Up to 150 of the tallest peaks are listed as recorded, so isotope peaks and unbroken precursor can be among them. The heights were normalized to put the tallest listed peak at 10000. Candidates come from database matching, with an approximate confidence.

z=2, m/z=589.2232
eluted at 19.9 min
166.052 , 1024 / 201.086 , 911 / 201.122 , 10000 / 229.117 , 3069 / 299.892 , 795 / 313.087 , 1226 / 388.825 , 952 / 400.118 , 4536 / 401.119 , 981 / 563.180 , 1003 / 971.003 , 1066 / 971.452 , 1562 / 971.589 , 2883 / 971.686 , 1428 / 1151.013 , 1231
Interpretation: DIAEDAYSM(ox)M(ox) (secure)
Modified residues: oxidation on M9 and oxidation on M10
Molecular formula: C47H72N10O21S2
Theoretical neutral mass: 1176.4315 Da
Mass error: +0.3 ppm
Intensity explained: 70%
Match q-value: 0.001
Protein's organism: Spironucleus salmonicida
Measured neutral mass: 1176.432 Da
Annotation:
166.052  y1
201.086  internal AE
201.122  a2
229.117  b2
313.087  y2
400.118  y3
401.119  y3 isotope
563.180  y4

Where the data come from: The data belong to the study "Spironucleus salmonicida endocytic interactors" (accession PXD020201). Organism(s): Spironucleus salmonicida. Experimental condition: extract: native anti-HA co-immunoprecipitation eluate. Cleaved with trypsin. For these measurements the instrument was Orbitrap Fusion Lumos.